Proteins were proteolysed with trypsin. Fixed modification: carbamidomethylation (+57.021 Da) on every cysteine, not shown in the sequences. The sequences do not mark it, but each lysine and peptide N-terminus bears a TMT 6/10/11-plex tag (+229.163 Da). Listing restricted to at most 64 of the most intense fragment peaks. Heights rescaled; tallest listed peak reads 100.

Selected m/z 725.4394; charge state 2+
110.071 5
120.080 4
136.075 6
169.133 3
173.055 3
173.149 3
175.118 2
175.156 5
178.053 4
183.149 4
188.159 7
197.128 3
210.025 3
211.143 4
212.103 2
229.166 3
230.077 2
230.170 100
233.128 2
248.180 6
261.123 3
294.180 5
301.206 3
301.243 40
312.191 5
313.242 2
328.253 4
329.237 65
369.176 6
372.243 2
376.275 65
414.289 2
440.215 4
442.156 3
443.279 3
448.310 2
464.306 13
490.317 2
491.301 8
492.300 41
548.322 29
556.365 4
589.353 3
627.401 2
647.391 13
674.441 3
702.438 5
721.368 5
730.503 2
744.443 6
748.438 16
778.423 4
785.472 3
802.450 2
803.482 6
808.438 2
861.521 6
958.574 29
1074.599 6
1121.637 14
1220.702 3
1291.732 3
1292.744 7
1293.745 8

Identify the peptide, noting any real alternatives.
VYPLTVGDK - near certain, 99%

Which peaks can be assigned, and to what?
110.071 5 n/a
120.080 4 n/a
136.075 6 imm Y
169.133 3 n/a
173.055 3 int(GD)
173.149 3 n/a
175.118 2 n/a
175.156 5 n/a
178.053 4 n/a
183.149 4 int(PL-CO)
188.159 7 n/a
197.128 3 n/a
210.025 3 n/a
211.143 4 int(PL)
212.103 2 n/a
229.166 3 n/a
230.077 2 n/a
230.170 100 intact tag
233.128 2 int(YP-CO)
248.180 6 n/a
261.123 3 int(YP)
294.180 5 int(PLT-H2O)
301.206 3 n/a
301.243 40 a1
312.191 5 int(PLT)
313.242 2 n/a
328.253 4 n/a
329.237 65 b1
369.176 6 n/a
372.243 2 n/a
376.275 65 y1
414.289 2 n/a
440.215 4 n/a
442.156 3 n/a
443.279 3 n/a
448.310 2 n/a
464.306 13 a2
490.317 2 n/a
491.301 8 y2
492.300 41 b2
548.322 29 y3
556.365 4 n/a
589.353 3 b3
627.401 2 n/a
647.391 13 y4
674.441 3 a4
702.438 5 b4
721.368 5 n/a
730.503 2 n/a
744.443 6 n/a
748.438 16 y5
778.423 4 n/a
785.472 3 b5-H2O
802.450 2 n/a
803.482 6 b5
808.438 2 n/a
861.521 6 y6
958.574 29 y7
1074.599 6 b8
1121.637 14 y8
1220.702 3 n/a
1291.732 3 n/a
1292.744 7 n/a
1293.745 8 n/a

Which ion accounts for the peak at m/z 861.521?
The peak at m/z 861.521 comes from y6, that is, the last 6 residues (LTVGDK), charge 1+.

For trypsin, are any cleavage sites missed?
It has none.

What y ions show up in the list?
y1, y2, y3, y4, y5, y6, y7 and y8.